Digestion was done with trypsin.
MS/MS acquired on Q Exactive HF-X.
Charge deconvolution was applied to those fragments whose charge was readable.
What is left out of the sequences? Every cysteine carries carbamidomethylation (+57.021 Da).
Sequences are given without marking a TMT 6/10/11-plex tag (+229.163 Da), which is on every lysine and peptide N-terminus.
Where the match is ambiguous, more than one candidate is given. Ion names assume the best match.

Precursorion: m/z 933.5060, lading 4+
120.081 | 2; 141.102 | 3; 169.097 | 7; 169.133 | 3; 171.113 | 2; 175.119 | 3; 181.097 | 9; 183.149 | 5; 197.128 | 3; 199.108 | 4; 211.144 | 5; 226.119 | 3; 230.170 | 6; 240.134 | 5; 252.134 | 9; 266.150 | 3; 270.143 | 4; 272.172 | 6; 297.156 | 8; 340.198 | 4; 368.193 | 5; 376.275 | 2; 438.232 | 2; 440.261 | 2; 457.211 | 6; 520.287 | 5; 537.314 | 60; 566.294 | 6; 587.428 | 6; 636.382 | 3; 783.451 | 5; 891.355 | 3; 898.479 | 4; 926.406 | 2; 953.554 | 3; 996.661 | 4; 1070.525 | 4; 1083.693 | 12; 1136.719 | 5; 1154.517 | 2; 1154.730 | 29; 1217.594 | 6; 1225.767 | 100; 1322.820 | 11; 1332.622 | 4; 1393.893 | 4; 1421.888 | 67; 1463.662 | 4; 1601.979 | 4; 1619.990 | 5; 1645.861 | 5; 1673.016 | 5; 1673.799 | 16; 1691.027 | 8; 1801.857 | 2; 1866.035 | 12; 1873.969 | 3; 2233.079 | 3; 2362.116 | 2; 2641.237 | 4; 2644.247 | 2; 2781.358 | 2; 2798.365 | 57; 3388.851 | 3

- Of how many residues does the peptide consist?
  It has 34 residues.

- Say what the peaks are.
  y_1 at 175.119, y_2 at 272.172, y_4 at 440.261, y_5 at 537.314, y_6 at 636.382, y_7 at 783.451, y_8 at 898.479, y_10 at 1070.525, y_11 at 1217.594, y_12 at 1332.622, y_13 at 1463.662, y_15 at 1673.799, y_17 at 1801.857, b_1 at 587.428, b_6 at 996.661, b_7 at 1083.693, b_8 at 1154.730, b_9 at 1225.767, b_10 at 1322.820, b_11 at 1421.888, b_13 at 1619.990, b_14 at 1691.027, y_5-NH3 at 520.287, b_8-H2O at 1136.719, b_13-H2O at 1601.979, b_14-H2O at 1673.016, a_11 at 1393.893, int. PA-CO at 141.102, int. PA at 169.097, int. PV-CO at 169.133, int. GL at 171.113, int. PT-H2O at 181.097, int. PL-CO at 183.149, int. PV at 197.128, int. PT at 199.108, int. PL at 211.144, int. GAP at 226.119, int. PAA at 240.134, int. PTA-H2O at 252.134, int. PPA at 266.150, int. PTA at 270.143, int. PAAG at 297.156, int. PAAGA at 368.193, int. PTAPA at 438.232, int. PLMD at 457.211, imm. F at 120.081, intact tag at 230.170

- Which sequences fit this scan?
    KPAAGLSAAPVPTAPAAGAPLMDFGN[Deamidated]DFVPPAPR: 98%

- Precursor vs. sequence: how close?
  Using the theoretical m/z of 933.5062, one obtains an error of -0.3 ppm.

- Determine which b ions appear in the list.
  b1, b6, b7, b8, b9, b10, b11, b13 and b14.